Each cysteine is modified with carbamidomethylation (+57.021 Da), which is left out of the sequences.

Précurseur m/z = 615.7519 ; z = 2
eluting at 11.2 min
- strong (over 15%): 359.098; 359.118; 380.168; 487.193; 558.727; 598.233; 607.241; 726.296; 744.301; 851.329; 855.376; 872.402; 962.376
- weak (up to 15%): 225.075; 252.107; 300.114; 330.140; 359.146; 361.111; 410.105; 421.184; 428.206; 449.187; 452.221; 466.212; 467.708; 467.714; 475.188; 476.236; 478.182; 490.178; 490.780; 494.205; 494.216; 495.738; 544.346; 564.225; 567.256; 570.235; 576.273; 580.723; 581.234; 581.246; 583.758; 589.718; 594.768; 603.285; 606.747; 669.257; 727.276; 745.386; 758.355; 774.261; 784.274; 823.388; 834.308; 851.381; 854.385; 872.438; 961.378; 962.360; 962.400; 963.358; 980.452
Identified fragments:
ion	m/z
y2 +PY[Phospho]	359.098
y3 +K	487.193
y6 +NSY	851.329
y8(2+) +HQ	558.727
b3 +GGH	252.107
b4 +Q	380.168
b5 +N	494.216
b6 +S	581.246
b7 +Y	744.301
b8 +K	872.402
y6-NH3	834.308
y7-H2O	961.378
y7-NH3	962.360
b6-NH3	564.225
b7-H2O	726.296
b7-NH3	727.276
b8-H2O	854.385
b8-NH3	855.376
a5	466.212
precursor-H2O(2+)	606.747
precursor-NH3(2+)	607.241
int QNS	330.140
Candidates, best first:
  GGHQNSYKPY[Phospho] (confidence 99%)
PTMs: phosphorylation on Y10; Molecular formula: C51H72N15O19P; Calculated mass: 1229.4867 Da; Precursor mass error: +2.1 ppm; Share of listed intensity explained: 64%; Bond coverage: 7 of 9; Protein match: Heterogeneous nuclear ribonucleoprotein D0 (HNRNPD, Q14103); Residues: 346-355; Stretches of unproven order: P9-Y10

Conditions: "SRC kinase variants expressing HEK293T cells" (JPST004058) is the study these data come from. Taxon: Homo sapiens. Recorded for this sample: strain: HEK293T; material: cell lysate; extract: TiO2 phosphopeptide enrichment. Peptides were generated by digestion with trypsin.